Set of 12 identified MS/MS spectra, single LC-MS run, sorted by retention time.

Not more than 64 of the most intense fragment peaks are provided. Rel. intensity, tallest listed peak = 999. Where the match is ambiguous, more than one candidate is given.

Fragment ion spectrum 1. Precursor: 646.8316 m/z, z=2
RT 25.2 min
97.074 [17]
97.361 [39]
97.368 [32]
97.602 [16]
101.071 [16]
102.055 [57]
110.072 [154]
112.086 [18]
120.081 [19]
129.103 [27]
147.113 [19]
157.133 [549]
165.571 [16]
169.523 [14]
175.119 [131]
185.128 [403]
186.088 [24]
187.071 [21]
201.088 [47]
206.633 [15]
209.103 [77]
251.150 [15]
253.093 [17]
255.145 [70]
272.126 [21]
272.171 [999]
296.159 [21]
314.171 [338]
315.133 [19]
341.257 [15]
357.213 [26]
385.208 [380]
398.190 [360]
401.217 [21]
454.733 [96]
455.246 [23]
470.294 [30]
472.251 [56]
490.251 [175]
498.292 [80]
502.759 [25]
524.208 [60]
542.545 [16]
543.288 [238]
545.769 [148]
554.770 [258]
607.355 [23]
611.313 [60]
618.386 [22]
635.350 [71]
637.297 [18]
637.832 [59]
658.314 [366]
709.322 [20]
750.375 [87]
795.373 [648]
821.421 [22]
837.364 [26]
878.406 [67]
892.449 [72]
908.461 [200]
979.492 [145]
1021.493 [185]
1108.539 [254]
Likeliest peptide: AIEALHDAAEPR (confidence 99%)
Modifications: none
Monoisotopic mass: 1291.6521 Da
Backbone bonds with an ion: 11 of 11
From protein: Malonyl-CoA decarboxylase (Pden_1720, A1B2S3)
Labelled peaks: 102.055 imm E | 110.072 imm H | 112.086 imm R-NH3 | 157.133 a(2) | 175.119 y(1) | 185.128 b(2) | 187.071 int. DA | 201.088 int. EA | 251.150 int. LH | 253.093 int. HD | 255.145 y(2)-NH3 | 272.126 int. AAE | 272.171 y(2) | 296.159 b(3)-H2O | 314.171 b(3) | 357.213 a(4) | 385.208 b(4) | 398.190 y(7) 2+ | 401.217 y(3) | 454.733 y(8) 2+ | 470.294 a(5) | 472.251 y(4) | 490.251 y(9) 2+ | 498.292 b(5) | 543.288 y(5) | 545.769 y(10)-H2O 2+ | 554.770 y(10) 2+ | 607.355 a(6) | 611.313 y(11) 2+ | 635.350 b(6) | 637.832 prec-H2O 2+ | 658.314 y(6) | 750.375 b(7) | 795.373 y(7) | 821.421 b(8) | 892.449 b(9) | 908.461 y(8) | 979.492 y(9) | 1021.493 b(10) | 1108.539 y(10)

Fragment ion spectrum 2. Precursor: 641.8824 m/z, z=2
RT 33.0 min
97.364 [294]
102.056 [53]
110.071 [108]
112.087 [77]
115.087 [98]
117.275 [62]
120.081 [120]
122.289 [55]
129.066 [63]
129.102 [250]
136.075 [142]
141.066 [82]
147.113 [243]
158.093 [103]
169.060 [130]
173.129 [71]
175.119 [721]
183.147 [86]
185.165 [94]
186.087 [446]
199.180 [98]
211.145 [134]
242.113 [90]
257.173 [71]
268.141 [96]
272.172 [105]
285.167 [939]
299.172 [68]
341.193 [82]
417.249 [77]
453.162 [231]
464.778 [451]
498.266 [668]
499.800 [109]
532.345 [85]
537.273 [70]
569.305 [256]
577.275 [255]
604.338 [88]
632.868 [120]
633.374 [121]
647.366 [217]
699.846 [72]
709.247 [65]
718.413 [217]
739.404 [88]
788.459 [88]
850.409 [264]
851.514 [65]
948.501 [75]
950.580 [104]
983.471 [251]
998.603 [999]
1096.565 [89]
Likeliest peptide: AGRPIAITAVSAR (confidence 99%)
Modifications: none
Monoisotopic mass: 1281.7517 Da
Backbone bonds with an ion: 7 of 12
From protein: Homoserine dehydrogenase (Pden_3678, A1B8A1)
Labelled peaks: 112.087 imm R-NH3 | 129.066 b(2) | 158.093 y(1)-NH3 | 175.119 y(1) | 257.173 a(3) | 268.141 b(3)-NH3 | 285.167 b(3) | 417.249 b(9)-H2O 2+ | 499.800 y(10) 2+ | 604.338 y(6) | 632.868 prec-H2O 2+ | 633.374 prec-NH3 2+ | 788.459 y(8) | 851.514 b(9) | 950.580 b(10) | 998.603 y(10)

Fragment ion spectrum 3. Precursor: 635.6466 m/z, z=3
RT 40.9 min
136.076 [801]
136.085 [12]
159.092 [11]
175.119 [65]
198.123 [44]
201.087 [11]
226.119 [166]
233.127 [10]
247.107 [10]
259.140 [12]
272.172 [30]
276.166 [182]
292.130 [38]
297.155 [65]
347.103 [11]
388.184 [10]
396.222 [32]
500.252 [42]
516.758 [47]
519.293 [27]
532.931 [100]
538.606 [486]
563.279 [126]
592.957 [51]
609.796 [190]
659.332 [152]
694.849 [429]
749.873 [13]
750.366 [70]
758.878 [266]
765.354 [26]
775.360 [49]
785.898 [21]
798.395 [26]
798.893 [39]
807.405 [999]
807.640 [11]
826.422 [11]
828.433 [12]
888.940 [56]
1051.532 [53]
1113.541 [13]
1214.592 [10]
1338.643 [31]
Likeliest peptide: GAYPQAVWTRPDGTETR (confidence 99%)
Modifications: none
Monoisotopic mass: 1903.9177 Da
Backbone bonds with an ion: 11 of 16
From protein: 5-aminolevulinate synthase (hemA, P43089)
Labelled peaks: 136.076 imm Y | 159.092 imm W | 175.119 y(1) | 198.123 int. PQ-CO | 226.119 int. PQ | 259.140 y(2)-NH3 | 276.166 y(2) | 292.130 b(3) | 297.155 int. PQA | 388.184 y(7) 2+ | 396.222 int. PQAV | 516.758 y(9) 2+ | 538.606 y(14) 3+ | 563.279 y(5) | 592.957 y(15) 3+ | 609.796 y(10) 2+ | 659.332 y(11) 2+ | 694.849 y(12) 2+ | 749.873 y(13)-H2O 2+ | 750.366 y(13)-NH3 2+ | 758.878 y(13) 2+ | 775.360 y(7) | 798.395 y(14)-H2O 2+ | 798.893 y(14)-NH3 2+ | 807.405 y(14) 2+ | 888.940 y(15) 2+ | 1113.541 b(10)-NH3

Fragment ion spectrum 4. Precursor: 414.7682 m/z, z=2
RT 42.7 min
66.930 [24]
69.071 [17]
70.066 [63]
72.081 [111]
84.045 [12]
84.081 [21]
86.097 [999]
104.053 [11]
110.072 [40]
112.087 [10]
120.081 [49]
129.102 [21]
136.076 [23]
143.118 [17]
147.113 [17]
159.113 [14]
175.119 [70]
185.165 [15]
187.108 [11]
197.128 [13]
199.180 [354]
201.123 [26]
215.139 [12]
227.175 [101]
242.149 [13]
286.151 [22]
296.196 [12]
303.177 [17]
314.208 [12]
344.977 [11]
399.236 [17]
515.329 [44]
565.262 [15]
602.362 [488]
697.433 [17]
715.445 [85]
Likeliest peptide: ILSVLQR (confidence 98%)
Modifications: none
Monoisotopic mass: 827.5229 Da
Backbone bonds with an ion: 5 of 6
From protein: Transcriptional regulator, AsnC family (Pden_2266, A1B4B4)
Labelled peaks: 72.081 imm V | 84.045 imm Q-NH3 | 86.097 imm L/I | 112.087 imm R-NH3 | 159.113 int. SV-CO | 175.119 y(1) | 187.108 int. SV | 199.180 a(2) | 201.123 int. LS | 227.175 b(2) | 242.149 int. LQ | 286.151 y(2)-NH3 | 296.196 b(3)-H2O | 303.177 y(2) | 314.208 b(3) | 399.236 y(3)-NH3 | 515.329 y(4) | 602.362 y(5) | 697.433 y(6)-H2O | 715.445 y(6)

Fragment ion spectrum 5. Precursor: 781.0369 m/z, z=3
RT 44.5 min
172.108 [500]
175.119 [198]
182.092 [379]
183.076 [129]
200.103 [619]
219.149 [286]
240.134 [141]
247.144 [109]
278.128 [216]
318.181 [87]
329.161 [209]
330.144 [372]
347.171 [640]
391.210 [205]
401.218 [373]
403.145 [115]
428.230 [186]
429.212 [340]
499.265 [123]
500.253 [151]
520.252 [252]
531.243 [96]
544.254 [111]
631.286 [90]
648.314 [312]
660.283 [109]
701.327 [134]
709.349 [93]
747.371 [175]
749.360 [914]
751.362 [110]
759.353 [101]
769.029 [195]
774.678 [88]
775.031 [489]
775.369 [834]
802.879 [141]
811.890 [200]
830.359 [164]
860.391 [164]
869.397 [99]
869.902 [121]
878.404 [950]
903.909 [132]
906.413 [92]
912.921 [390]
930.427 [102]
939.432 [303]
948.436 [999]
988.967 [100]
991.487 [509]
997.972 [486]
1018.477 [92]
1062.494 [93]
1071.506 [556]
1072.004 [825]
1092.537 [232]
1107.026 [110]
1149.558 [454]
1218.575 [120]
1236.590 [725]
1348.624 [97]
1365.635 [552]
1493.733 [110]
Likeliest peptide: QAFVASDEKESGTLETQEICR (confidence 90%)
From protein: Monosaccharide ABC transporter substrate-binding protein, CUT2 family (Pden_1684, A1B2N7)
Labelled peaks: 172.108 a(2) | 175.119 y(1) | 182.092 b(2)-H2O | 183.076 b(2)-NH3 | 200.103 b(2) | 219.149 int. FV-CO | 247.144 int. FV | 278.128 y(2) | 318.181 int. AFV | 329.161 b(3)-H2O | 330.144 b(3)-NH3 | 347.171 b(3) | 391.210 y(3) | 403.145 int. ASDE | 428.230 b(4)-H2O | 429.212 b(4)-NH3 | 499.265 b(5)-H2O | 500.253 b(5)-NH3 | 520.252 y(4) | 544.254 b(10)-H2O 2+ | 631.286 y(5)-NH3 | 648.314 y(5) | 701.327 b(7)-H2O | 747.371 y(13) 2+ | 749.360 y(6) | 775.031 prec-H2O 3+ | 775.369 prec-NH3 3+ | 802.879 y(14)-H2O 2+ | 811.890 y(14) 2+ | 830.359 b(8)-H2O | 860.391 y(7)-H2O | 869.397 y(15) 2+ | 869.902 y(15) 2+ M+1 | 878.404 y(7) | 903.909 y(16)-H2O 2+ | 912.921 y(16) 2+ | 939.432 y(17)-H2O 2+ | 948.436 y(17) 2+ | 988.967 y(18)-H2O 2+ | 991.487 y(8) | 997.972 y(18) 2+ | 1062.494 y(19)-H2O 2+ | 1071.506 y(19) 2+ | 1072.004 y(19) 2+ M+1 | 1092.537 y(9) | 1107.026 y(20) 2+ | 1149.558 y(10) | 1218.575 y(11)-H2O | 1236.590 y(11) | 1348.624 y(12)-NH3 | 1365.635 y(12) | 1493.733 y(13)

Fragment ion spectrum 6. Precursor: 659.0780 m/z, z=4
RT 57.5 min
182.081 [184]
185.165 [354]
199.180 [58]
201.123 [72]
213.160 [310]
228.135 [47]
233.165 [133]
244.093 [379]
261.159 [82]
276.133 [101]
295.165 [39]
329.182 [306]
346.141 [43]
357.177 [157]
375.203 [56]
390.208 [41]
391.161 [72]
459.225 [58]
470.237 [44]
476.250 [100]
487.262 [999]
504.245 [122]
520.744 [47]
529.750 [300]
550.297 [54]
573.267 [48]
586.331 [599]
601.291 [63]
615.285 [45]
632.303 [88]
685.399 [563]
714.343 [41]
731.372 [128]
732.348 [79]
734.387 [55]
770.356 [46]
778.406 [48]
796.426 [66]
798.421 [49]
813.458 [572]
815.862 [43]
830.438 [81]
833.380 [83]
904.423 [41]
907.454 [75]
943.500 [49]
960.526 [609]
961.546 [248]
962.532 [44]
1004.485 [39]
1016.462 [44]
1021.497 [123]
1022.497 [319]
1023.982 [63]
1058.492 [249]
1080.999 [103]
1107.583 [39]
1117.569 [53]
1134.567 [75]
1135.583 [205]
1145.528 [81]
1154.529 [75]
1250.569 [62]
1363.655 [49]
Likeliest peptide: VLIFDTTLRDGEQSPGATMSHTEK (confidence 90%)
Modifications: none
Monoisotopic mass: 2632.2803 Da
Backbone bonds with an ion: 9 of 23
From protein: 2-isopropylmalate synthase (leuA, A1B9A2)
Labelled peaks: 185.165 a(2) | 213.160 b(2) | 520.744 y(10)-H2O 2+ | 529.750 y(10) 2+ | 573.267 y(11) 2+ | 601.291 y(5) | 615.285 y(17) 3+ | 833.380 y(7) | 904.423 y(8) | 1058.492 y(10) | 1080.999 y(20) 2+ | 1145.528 y(11) | 1154.529 y(21) 2+
Probably co-isolated: AGDIFQVVPSQR [z=2] - 244.093 b(3) | 357.177 b(4) | 390.208 y(3) | 487.262 y(4) | 504.245 b(5) | 586.331 y(5) | 632.303 b(6) | 685.399 y(6) | 731.372 b(7) | 813.458 y(7) | 830.438 b(8) | 960.526 y(8)

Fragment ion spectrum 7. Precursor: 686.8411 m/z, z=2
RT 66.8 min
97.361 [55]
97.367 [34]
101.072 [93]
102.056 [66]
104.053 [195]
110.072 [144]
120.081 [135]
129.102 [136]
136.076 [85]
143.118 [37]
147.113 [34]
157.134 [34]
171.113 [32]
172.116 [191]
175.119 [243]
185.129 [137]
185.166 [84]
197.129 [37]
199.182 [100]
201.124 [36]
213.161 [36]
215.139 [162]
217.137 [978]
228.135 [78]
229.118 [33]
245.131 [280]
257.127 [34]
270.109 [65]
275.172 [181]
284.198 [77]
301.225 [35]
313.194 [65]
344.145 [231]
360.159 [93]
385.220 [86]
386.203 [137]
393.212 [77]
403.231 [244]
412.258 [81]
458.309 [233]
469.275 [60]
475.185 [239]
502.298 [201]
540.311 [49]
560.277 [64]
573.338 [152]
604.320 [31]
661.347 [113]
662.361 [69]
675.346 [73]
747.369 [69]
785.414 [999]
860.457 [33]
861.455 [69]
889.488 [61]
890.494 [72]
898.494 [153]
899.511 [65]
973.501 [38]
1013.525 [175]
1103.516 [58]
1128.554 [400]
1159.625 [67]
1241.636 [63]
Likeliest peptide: MIDDLPDDGILR (confidence 99%)
Modifications: none
Monoisotopic mass: 1371.6704 Da
Backbone bonds with an ion: 8 of 11
From protein: Patatin (Pden_2615, A1B5A8)
Labelled peaks: 104.053 imm M | 143.118 int. GI-CO | 171.113 int. GI | 175.119 y(1) | 201.124 int. ID-CO | 217.137 a(2) | 229.118 int. ID | 245.131 b(2) | 284.198 int. GIL | 344.145 int. IDD | 360.159 b(3) | 393.212 y(7) 2+ | 458.309 y(4) | 475.185 b(4) | 573.338 y(5) | 785.414 y(7) | 898.494 y(8) | 1013.525 y(9) | 1128.554 y(10) | 1241.636 y(11)

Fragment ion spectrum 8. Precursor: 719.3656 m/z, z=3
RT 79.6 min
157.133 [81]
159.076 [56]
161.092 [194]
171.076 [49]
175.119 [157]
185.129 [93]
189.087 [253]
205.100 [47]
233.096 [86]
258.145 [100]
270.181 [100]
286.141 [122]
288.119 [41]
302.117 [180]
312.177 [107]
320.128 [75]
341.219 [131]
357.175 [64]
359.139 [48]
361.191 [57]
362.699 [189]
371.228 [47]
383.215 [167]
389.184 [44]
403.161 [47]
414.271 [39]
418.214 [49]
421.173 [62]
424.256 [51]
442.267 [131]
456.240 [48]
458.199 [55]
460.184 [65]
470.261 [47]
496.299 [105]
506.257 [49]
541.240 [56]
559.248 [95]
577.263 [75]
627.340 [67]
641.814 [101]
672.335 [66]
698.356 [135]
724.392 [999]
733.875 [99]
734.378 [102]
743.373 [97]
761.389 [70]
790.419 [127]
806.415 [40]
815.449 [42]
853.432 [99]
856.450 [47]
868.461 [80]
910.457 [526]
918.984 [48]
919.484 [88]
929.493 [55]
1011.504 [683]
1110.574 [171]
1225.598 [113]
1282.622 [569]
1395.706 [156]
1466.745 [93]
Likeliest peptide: TSMTGVLAIGDVTGEPMLAHR (confidence 99%)
Modifications: none
Monoisotopic mass: 2155.0766 Da
Backbone bonds with an ion: 18 of 20
From protein: Dihydrolipoyl dehydrogenase (Pden_4760, A1BBC7)
Labelled peaks: 157.133 int. LA-CO | 159.076 int. TG | 161.092 a(2) | 171.076 b(2)-H2O | 175.119 y(1) | 185.129 int. LA | 189.087 b(2) | 205.100 int. MT-CO | 233.096 int. MT | 258.145 int. TGV | 270.181 int. GVL | 286.141 int. IGD | 288.119 int. TGE | 302.117 b(3)-H2O | 312.177 y(2) | 320.128 b(3) | 341.219 int. GVLA | 357.175 int. AIGD | 362.699 y(6) 2+ | 371.228 int. TGVL | 383.215 y(3) | 389.184 int. MTGV | 403.161 b(4)-H2O | 418.214 y(7)-H2O 2+ | 421.173 b(4) | 460.184 b(5)-H2O | 496.299 y(4) | 506.257 y(9) 2+ | 577.263 b(6) | 627.340 y(5) | 641.814 y(12) 2+ | 672.335 b(7)-H2O | 698.356 y(13) 2+ | 724.392 y(6) | 733.875 y(14) 2+ | 734.378 y(14) 2+ M+1 | 743.373 b(8)-H2O | 761.389 b(8) | 790.419 y(15) 2+ | 853.432 y(7) | 868.461 y(17) 2+ | 910.457 y(8) | 918.984 y(18) 2+ | 919.484 y(18) 2+ M+1 | 1011.504 y(9) | 1110.574 y(10) | 1225.598 y(11) | 1282.622 y(12) | 1395.706 y(13) | 1466.745 y(14)

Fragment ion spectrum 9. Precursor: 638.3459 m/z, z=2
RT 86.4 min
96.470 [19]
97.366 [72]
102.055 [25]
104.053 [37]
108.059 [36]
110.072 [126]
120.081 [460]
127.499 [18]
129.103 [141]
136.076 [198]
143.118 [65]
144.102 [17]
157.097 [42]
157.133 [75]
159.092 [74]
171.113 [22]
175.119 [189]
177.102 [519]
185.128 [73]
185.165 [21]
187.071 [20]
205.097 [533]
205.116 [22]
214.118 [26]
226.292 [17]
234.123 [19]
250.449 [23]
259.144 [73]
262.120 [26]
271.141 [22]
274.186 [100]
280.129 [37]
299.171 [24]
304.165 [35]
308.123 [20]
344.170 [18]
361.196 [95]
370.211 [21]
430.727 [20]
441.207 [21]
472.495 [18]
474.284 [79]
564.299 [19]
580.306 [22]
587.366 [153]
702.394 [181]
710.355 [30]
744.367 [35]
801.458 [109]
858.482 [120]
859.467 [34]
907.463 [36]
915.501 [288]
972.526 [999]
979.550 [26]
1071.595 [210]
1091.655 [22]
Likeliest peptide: GFVGGGVDLLWR (confidence 99%)
Modifications: none
Monoisotopic mass: 1274.6772 Da
Backbone bonds with an ion: 9 of 11
From protein: Phosphoglycolate phosphatase (gph, A1B995)
Labelled peaks: 120.081 imm F | 129.103 int. VG-CO | 157.097 int. VG | 159.092 imm W | 175.119 y(1) | 177.102 a(2) | 205.097 b(2) | 214.118 int. VGG | 271.141 int. VGGG | 304.165 b(3) | 344.170 y(2)-NH3 | 361.196 y(2) | 474.284 y(3) | 587.366 y(4) | 702.394 y(5) | 801.458 y(6) | 858.482 y(7) | 915.501 b(10) | 972.526 y(9) | 1071.595 y(10)

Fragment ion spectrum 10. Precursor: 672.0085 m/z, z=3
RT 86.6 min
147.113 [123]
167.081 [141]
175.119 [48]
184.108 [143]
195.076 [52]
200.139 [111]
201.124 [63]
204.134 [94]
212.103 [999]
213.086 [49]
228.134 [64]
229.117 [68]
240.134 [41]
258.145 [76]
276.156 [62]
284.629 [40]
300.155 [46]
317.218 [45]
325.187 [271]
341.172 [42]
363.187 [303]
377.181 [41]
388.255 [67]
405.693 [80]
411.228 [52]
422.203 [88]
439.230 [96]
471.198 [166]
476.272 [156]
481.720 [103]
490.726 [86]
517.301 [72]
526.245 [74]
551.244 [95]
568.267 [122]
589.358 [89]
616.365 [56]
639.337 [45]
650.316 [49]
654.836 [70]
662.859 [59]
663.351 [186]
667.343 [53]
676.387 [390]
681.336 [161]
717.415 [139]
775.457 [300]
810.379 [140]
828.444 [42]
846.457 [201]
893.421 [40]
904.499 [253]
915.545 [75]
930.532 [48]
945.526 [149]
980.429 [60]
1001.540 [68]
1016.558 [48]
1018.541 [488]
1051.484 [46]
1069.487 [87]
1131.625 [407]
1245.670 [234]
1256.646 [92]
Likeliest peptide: HGFEPLETSAVETVEALGK (confidence 99%)
Modifications: none
Monoisotopic mass: 2013.0055 Da
Backbone bonds with an ion: 14 of 18
From protein: Histidine--tRNA ligase (hisS, A1B3C5)
Labelled peaks: 147.113 y(1) | 204.134 y(2) | 240.134 int. SAV-H2O | 258.145 int. SAV | 284.629 b(5) 2+ | 300.155 int. AVE | 317.218 y(3) | 341.172 b(6) 2+ | 388.255 y(4) | 405.693 b(7) 2+ | 471.198 b(4) | 490.726 b(9)-H2O 2+ | 517.301 y(5) | 526.245 b(10)-H2O 2+ | 616.365 y(6) | 667.343 y(13) 2+ | 681.336 b(6) | 717.415 y(7) | 810.379 b(7) | 828.444 y(8)-H2O | 846.457 y(8) | 893.421 b(8)-H2O | 945.526 y(9) | 1016.558 y(10) | 1051.484 b(10)-H2O | 1069.487 b(10)

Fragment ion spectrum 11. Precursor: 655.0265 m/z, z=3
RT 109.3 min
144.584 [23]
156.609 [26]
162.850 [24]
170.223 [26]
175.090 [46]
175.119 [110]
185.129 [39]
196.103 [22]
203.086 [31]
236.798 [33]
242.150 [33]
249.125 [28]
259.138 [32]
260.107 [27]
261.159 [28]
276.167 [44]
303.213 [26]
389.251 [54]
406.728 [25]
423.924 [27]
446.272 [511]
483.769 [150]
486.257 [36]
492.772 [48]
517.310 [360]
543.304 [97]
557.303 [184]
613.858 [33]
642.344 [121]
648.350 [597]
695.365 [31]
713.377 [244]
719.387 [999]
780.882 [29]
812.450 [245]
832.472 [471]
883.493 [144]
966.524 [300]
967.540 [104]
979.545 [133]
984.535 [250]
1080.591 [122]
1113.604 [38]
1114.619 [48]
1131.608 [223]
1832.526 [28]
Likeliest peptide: KLEDGVAVATFLAMAGLTR (confidence 99%)
Modifications: none
Monoisotopic mass: 1962.0608 Da
Backbone bonds with an ion: 14 of 18
From protein: Porphobilinogen deaminase (hemC, A1B853)
Labelled peaks: 175.090 int. AM-CO | 175.119 y(1) | 185.129 int. LA | 203.086 int. AM | 242.150 int. AVA | 249.125 int. TF | 259.138 y(2)-NH3 | 260.107 int. MAG | 261.159 int. FL | 276.167 y(2) | 389.251 y(3) | 406.728 b(8) 2+ | 446.272 y(4) | 483.769 b(10)-H2O 2+ | 486.257 b(4) | 492.772 b(10) 2+ | 517.310 y(5) | 557.303 b(11)-H2O 2+ | 642.344 b(6) | 648.350 y(6) | 713.377 b(7) | 719.387 y(7) | 812.450 b(8) | 832.472 y(8) | 883.493 b(9) | 966.524 b(10)-H2O | 979.545 y(9) | 984.535 b(10) | 1080.591 y(10) | 1113.604 b(11)-H2O | 1131.608 b(11)

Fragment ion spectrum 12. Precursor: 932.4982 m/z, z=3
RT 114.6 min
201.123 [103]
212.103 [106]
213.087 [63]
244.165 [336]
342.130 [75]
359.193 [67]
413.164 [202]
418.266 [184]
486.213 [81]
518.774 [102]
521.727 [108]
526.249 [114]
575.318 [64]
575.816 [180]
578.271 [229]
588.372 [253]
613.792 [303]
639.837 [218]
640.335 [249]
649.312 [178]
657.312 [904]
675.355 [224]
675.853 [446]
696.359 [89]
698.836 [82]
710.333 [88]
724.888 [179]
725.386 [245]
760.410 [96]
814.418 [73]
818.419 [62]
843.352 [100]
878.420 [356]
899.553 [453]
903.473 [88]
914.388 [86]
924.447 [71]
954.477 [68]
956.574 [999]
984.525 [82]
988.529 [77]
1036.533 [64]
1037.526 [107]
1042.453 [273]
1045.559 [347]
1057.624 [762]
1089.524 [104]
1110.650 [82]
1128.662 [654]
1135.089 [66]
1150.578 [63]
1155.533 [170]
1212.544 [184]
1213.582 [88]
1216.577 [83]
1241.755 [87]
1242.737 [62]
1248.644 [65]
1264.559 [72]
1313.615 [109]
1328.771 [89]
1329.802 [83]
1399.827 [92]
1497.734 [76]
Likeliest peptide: AVPDEALMGEAGALAASLATGPTLGLGLTK (confidence 90%)
Modifications: none
Monoisotopic mass: 2794.4786 Da
Backbone bonds with an ion: 11 of 29
From protein: Enoyl-CoA hydratase / short chain enoyl-CoA hydratase (Pden_4799, A1BBG6)
Labelled peaks: 201.123 y(4)-NH3 2+ | 342.130 int. PDE | 413.164 int. PDEA | 418.266 y(4) | 526.249 int. PDEAL | 588.372 y(6) | 696.359 b(7) | 899.553 y(9) | 956.574 y(10) | 1057.624 y(11) | 1110.650 y(12)-H2O | 1128.662 y(12) | 1212.544 b(13) | 1241.755 y(13) | 1328.771 y(14) | 1399.827 y(15)

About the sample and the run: This one is from Paracoccus denitrificans SD1. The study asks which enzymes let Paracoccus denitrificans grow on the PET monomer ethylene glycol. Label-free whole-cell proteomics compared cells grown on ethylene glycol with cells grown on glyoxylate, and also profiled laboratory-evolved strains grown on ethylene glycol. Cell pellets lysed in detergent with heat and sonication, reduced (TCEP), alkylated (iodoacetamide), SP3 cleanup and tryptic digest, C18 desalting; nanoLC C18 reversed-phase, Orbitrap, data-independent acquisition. Proteins were digested with trypsin. Precursors were fragmented using HCD; instrument: Orbitrap Exploris 480.